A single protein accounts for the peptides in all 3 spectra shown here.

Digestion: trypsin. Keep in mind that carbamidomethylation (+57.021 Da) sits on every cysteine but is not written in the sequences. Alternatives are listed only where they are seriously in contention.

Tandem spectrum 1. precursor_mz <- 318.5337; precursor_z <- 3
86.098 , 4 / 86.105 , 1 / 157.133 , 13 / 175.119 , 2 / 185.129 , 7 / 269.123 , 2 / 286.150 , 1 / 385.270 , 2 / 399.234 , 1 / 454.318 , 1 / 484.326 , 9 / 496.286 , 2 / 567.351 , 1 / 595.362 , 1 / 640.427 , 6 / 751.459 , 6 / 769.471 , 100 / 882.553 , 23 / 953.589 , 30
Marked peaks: 86.098 imm. L/I | 157.133 a2 | 175.119 y1 | 185.129 b2 | 286.150 ER internal | 399.234 IER internal | 484.326 y4 | 496.286 IERP internal | 640.427 y5 | 751.459 y6-H2O | 769.471 y6 | 882.553 y7 | 953.589 prec
Potential peptides:
1) AIERPLVR [0.99]

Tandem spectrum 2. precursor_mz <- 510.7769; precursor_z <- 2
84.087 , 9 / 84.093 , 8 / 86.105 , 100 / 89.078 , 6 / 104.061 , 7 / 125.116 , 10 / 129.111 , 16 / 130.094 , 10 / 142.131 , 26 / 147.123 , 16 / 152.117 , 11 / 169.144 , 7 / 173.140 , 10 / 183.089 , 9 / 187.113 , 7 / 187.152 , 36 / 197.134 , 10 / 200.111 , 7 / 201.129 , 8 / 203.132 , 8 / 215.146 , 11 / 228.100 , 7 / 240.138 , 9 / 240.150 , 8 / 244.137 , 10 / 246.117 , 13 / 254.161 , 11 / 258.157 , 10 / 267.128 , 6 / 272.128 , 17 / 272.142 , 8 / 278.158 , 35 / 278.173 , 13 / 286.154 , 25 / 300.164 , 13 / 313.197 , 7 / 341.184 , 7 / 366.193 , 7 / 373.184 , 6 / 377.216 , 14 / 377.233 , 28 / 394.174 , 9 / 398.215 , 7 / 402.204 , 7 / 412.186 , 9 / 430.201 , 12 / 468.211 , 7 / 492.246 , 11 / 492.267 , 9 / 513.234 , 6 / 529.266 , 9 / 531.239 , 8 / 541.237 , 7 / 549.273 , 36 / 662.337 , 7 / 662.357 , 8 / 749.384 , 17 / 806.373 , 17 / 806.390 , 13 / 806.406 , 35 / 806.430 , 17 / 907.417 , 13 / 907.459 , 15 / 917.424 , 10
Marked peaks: 278.158 y2 | 341.184 b4-H2O | 366.193 y7-H2O++ | 377.216 y3 | 492.246 y4 | 549.273 y5 | 662.357 y6 | 749.384 y7 | 806.406 y8 | 907.459 y9
Potential peptides:
1) LTGSLGDVMK [0.99]

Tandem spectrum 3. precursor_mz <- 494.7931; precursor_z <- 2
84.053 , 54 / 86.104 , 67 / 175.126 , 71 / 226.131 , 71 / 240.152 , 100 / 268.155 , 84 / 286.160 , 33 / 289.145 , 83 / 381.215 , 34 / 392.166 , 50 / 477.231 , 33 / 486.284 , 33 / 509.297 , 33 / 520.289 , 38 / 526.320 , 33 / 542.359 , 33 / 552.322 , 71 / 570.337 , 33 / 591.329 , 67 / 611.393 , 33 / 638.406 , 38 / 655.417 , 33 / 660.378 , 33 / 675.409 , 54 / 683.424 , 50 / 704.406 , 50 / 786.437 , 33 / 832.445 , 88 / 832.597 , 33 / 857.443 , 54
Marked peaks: 486.284 prec-NH3++ | 520.289 y4 | 552.322 b5-H2O | 570.337 b5 | 591.329 y5 | 683.424 b6 | 704.406 y6
Potential peptides:
1) RQIATIMR [0.99]

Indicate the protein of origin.
Lon protease (lon, P55995, Helicobacter pylori).

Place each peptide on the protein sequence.
AIERPLVR (383-390), RQIATIMR (558-565), LTGSLGDVMK (670-679).

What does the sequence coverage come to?
The sequence coverage is 26 of 835 residues, equal to 3%.